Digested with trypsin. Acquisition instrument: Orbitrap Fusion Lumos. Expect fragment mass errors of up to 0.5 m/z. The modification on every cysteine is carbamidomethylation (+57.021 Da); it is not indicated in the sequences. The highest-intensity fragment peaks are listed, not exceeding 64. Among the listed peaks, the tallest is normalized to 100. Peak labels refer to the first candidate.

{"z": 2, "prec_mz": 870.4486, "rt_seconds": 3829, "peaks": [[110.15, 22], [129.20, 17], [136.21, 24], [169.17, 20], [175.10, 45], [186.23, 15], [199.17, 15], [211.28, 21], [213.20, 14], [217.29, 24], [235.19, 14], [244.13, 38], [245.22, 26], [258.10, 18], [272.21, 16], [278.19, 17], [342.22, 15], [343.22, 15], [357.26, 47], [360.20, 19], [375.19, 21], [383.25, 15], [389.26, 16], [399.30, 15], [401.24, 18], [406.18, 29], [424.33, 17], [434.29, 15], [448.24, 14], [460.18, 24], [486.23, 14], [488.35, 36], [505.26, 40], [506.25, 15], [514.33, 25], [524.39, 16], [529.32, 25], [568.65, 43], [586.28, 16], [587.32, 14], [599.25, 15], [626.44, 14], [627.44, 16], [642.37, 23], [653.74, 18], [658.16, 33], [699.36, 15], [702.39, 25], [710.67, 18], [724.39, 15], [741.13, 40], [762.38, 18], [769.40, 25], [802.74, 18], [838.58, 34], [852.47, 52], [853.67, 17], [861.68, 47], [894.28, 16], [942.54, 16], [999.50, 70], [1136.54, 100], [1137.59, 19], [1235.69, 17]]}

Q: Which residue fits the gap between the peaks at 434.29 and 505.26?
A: The observed gap, 70.97, agrees with the residue mass of alanine (A), 71.04.

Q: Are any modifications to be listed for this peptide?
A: Negative.

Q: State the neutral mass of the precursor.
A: 1738.883 Da, calculated as (m/z − 1.00728) × 2.

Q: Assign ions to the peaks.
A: 175.10 [y1 +R]; 375.19 [y3 +IS]; 942.54 [y7]; 999.50 [y8 +G]; 1136.54 [y9 +H]; 568.65 [y9^2+]; 1235.69 [y10 +V]; 653.74 [y11^2+ +A]; 434.29 [b4]; 505.26 [b5 +A]; 244.13 [y2-H2O]; 486.23 [y4-NH3]; 762.38 [y6-NH3]; 586.28 [b6-H2O]; 724.39 [b7-NH3]; 129.20 [a2]; 406.18 [a4]; 861.68 [precursor-H2O^2+]; 110.15 [imm. H]; 506.25 [b5 isotope]; 1137.59 [y9 isotope]

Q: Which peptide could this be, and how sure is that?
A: VGYNAVHGYYIQISR
Confidence in the match: high
Other contenders: none found

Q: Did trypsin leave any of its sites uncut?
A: Count: 0.

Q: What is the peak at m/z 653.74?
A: That peak, m/z 653.74, is y11^2+: the last 11 residues (AVHGYYIQISR), charge 2+.

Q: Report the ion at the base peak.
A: The peak at m/z 1136.54 is assigned to y9, which represents the last 9 residues (HGYYIQISR), charge 1+.

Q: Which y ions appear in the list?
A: y1, y3, y7, y8, y9, y10 and y11.